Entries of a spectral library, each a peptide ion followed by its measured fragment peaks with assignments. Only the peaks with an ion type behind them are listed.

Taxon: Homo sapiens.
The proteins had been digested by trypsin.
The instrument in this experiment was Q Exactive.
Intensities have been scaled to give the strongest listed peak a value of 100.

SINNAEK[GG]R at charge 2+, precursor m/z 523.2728
173.1281 = 100 a2, 175.1188 = 9 y1, 201.1229 = 17 b2, 229.0919 = 11 internal-NN,
414.6985 = 7 y6-NH3++, 417.2549 = 10 y2, 546.2973 = 25 y3, 617.3331 = 20 y4,
731.3750 = 25 y5, 828.3948 = 21 y6-NH3, 845.4218 = 46 y6
Chance of being right: 0.99

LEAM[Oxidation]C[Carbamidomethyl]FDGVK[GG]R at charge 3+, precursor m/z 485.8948
120.0807 = 63 imm. F, 175.1187 = 76 y1, 215.1386 = 79 a2, 243.1306 = 27 b2,
417.2592 = 35 y2, 573.3533 = 100 y4, 688.3688 = 84 y5, 835.4456 = 27 y6
Chance of being right: 0.99

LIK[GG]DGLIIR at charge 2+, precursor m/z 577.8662
175.1188 = 32 y1, 199.1804 = 79 a2, 227.1748 = 15 b2, 288.2028 = 9 y2,
401.2832 = 9 y3, 464.7814 = 63 y7++, 521.3276 = 29 y8++, 571.3895 = 40 y5,
686.4175 = 58 y6, 736.4331 = 15 b6-H2O, 928.5574 = 100 y7
Chance of being right: 0.99